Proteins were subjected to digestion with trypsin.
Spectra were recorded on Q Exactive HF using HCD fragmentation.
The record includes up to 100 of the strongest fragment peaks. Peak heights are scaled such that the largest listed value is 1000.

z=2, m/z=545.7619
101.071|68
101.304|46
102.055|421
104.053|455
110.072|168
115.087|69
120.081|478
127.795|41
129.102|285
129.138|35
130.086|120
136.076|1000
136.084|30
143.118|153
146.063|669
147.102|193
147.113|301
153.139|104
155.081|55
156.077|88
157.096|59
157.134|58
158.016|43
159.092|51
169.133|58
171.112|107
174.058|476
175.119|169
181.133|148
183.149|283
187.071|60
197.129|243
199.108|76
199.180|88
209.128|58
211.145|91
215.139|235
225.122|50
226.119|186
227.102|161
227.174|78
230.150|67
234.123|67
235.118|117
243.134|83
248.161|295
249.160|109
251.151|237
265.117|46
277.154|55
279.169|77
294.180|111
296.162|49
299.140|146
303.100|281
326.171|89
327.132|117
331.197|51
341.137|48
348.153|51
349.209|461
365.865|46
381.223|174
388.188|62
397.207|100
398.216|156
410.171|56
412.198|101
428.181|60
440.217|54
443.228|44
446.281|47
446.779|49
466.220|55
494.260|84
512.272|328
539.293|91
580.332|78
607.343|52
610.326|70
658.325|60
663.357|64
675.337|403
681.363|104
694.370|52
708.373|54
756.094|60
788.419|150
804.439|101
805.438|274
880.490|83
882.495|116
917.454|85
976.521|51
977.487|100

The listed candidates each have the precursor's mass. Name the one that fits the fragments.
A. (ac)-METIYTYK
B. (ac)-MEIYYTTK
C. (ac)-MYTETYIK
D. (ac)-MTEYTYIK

(ac)-MEIYYTTK, listed as B.

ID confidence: 99%
Peak assignments:
147.113	y1 +K
248.161	y2 +T
349.209	y3 +T
512.272	y4 +Y
675.337	y5 +Y
788.419	y6 +I
917.454	y7 +E
174.058	b1 +(ac)-M
303.100	b2 +E
129.102	y1-H2O
130.086	y1-NH3
230.150	y2-H2O
331.197	y3-H2O
494.260	y4-H2O
146.063	a1
388.188	a3
410.171	int YYT-H2O
428.181	int YYT
440.217	int IYY
102.055	immonium E
104.053	immonium M
136.076	immonium Y